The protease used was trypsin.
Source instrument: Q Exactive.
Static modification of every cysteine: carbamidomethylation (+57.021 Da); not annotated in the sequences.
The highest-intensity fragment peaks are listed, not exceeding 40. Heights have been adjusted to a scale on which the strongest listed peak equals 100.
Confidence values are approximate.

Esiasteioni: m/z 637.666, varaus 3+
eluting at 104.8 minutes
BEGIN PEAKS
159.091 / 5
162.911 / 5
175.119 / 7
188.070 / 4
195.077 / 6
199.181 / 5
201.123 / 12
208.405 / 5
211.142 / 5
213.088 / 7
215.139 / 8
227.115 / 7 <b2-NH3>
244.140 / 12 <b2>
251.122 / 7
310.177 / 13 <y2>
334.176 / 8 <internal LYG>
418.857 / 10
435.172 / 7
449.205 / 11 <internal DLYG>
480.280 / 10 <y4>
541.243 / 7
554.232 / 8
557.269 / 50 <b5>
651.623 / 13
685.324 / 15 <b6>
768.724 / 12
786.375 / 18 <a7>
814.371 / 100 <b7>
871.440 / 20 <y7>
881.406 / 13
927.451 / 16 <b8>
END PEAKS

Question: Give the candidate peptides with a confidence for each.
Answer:
- SRPTDQELLDLYGLYK (high)

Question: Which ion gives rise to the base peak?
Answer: Ion: b7. m/z: 814.371. Corresponds to the first 7 residues (SRPTDQE), charge 1+.

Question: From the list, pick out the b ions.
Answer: b2, b5, b6, b7 and b8.

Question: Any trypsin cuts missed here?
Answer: None were missed.

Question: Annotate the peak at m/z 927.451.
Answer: Ion: b8. m/z: 927.451. Corresponds to the first 8 residues (SRPTDQEL), charge 1+.